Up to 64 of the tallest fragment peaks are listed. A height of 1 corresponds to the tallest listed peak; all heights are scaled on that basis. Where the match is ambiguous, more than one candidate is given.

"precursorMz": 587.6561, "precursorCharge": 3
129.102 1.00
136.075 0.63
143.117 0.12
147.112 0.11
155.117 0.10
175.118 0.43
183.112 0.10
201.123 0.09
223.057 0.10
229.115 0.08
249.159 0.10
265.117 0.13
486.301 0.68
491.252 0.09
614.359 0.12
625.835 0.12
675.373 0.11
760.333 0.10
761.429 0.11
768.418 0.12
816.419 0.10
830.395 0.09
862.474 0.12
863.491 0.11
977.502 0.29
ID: KAEVVEKDTFQPTIR, good, 90%
Chemical formula: C78H129N21O25
Calculated mass: 1759.9468 Da
Matched intensity: 36%
Cleavages seen: 6 of 14
From protein: COPII coat assembly protein SEC16 (SEC16, P48415)
Location: 1944-1958
Species: Saccharomyces cerevisiae
Stretches of unproven order: K1-K7, P12-I14
What each peak is: [(175.12, "y1+"), (183.11, "b2-NH3+"), (486.30, "y4+"), (614.36, "y5+"), (761.43, "y6+"), (862.47, "y7+"), (977.50, "y8+")]

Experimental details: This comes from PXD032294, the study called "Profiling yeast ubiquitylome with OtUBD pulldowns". The sample comes from Saccharomyces cerevisiae. Experimental condition: material: whole cell lysate, affinity pulldown eluate; medium: YPD; time: mid-exponential phase. Digestion was done with trypsin. Source instrument: Q Exactive.